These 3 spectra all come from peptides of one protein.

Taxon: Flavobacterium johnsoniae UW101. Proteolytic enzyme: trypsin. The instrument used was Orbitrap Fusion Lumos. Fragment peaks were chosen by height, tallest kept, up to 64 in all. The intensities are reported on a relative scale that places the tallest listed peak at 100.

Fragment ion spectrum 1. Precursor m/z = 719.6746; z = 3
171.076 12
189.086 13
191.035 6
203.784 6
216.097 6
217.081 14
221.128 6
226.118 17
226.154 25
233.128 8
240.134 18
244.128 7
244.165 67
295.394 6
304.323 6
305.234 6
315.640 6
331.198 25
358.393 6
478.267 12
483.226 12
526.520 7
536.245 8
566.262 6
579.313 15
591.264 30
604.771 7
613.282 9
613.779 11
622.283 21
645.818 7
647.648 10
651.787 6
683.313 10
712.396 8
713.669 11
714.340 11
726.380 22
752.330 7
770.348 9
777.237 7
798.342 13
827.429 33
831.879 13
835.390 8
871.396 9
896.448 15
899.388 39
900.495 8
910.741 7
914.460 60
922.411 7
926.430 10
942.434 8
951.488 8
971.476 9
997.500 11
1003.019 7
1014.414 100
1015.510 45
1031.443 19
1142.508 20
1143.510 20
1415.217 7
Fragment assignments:
244.165 y2 +PK
331.198 y3 +S
478.267 y4 +F
579.313 y5 +T
726.380 y6 +F
827.429 y7 +T
914.460 y8 +S
1015.510 y9 +T
647.648 y16^3+
217.081 b2 +SE
536.245 b4 +YR
683.313 b5 +F
770.348 b6 +S
899.388 b7 +E
1014.414 b8 +D
1142.508 b9 +K
622.283 b10^2+ +T
226.154 y2-H2O
896.448 y8-H2O
997.500 y9-H2O
752.330 b6-H2O
613.282 b10-H2O^2+
189.086 a2
871.396 a7
713.669 parent-H2O^3+
244.128 internal DK
483.226 internal FTFS
613.779 b10-H2O^2+ isotope
1143.510 b9 isotope
Peptide: SEYRFSEDKTSTFTFSPK (prob. 99%)

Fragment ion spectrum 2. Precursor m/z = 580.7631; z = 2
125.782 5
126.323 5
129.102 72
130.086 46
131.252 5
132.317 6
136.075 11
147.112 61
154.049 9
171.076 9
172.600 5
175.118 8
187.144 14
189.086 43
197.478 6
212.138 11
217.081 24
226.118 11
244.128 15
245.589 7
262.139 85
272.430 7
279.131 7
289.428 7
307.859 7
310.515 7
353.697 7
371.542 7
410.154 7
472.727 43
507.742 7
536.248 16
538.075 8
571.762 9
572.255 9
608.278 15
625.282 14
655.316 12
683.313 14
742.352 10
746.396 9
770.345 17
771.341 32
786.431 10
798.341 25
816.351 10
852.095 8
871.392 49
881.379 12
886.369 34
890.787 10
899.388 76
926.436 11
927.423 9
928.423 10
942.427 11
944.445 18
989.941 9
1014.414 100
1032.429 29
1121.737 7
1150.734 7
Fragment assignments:
147.112 y1 +K
262.139 y2 +D
625.282 y5 +FSE
944.445 y7 +YR
472.727 y7^2+
217.081 b2 +SE
536.248 b4 +YR
683.313 b5 +F
770.345 b6 +S
899.388 b7 +E
1014.414 b8 +D
129.102 y1-H2O
130.086 y1-NH3
244.128 y2-H2O
926.436 y7-H2O
927.423 y7-NH3
881.379 b7-H2O
189.086 a2
655.316 a5
742.352 a6
871.392 a7
571.762 parent-H2O^2+
572.255 parent-NH3^2+
136.075 imm(Y)
928.423 y7-NH3 isotope
Peptide: SEYRFSEDK (prob. 99%)

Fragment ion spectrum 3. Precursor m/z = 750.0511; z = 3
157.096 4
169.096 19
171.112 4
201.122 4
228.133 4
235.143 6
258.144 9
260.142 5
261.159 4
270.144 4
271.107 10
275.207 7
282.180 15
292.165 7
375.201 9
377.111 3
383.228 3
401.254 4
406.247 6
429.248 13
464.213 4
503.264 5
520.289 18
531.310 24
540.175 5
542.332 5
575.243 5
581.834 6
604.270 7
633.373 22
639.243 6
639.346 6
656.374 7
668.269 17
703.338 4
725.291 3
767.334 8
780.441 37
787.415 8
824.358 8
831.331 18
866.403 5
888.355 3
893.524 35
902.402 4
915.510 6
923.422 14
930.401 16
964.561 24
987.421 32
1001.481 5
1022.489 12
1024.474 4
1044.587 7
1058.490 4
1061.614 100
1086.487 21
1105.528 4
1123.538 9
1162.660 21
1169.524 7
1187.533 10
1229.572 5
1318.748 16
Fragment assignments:
275.207 y2 +KK
406.247 y3 +M
520.289 y4 +N
633.373 y5 +I
780.441 y6 +F
893.524 y7 +L
964.561 y8 +A
1061.614 y9 +P
531.310 y9^2+
1162.660 y10 +T
581.834 y10^2+
1318.748 y12 +GV
292.165 b2 +YK
464.213 b4 +GD
668.269 b6 +GM[Oxidation]
831.331 b7 +Y
930.401 b8 +V
987.421 b9 +G
1086.487 b10 +V
1187.533 b11 +T
503.264 y4-NH3
1044.587 y9-NH3
604.270 b6-CH4SO
767.334 b7-CH4SO
866.403 b8-CH4SO
923.422 b9-CH4SO
1022.489 b10-CH4SO
1123.538 b11-CH4SO
1169.524 b11-H2O
902.402 a8
1058.490 a10
157.096 internal VG
169.096 internal PA
201.122 internal VT
228.133 internal IN
258.144 internal GVT
260.142 internal MK
261.159 internal LF
270.144 internal TPA
282.180 internal PAL
375.201 internal FIN
377.111 internal GDGM[Oxidation]
383.228 internal TPAL
429.248 internal PALF
542.332 internal PALFI
656.374 internal PALFIN
Peptide: YKGDGM[Oxidation]YVGVTPALFINMKK (prob. 99%)

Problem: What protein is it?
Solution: Outer membrane protein beta-barrel domain-containing protein (Fjoh_1517, A5FJR6).

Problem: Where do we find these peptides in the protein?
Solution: SEYRFSEDK (36-44), SEYRFSEDKTSTFTFSPK (36-53), YKGDGMYVGVTPALFINMKK (131-150).

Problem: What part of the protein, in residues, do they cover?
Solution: Coverage by residue: 38 of 194 (20%).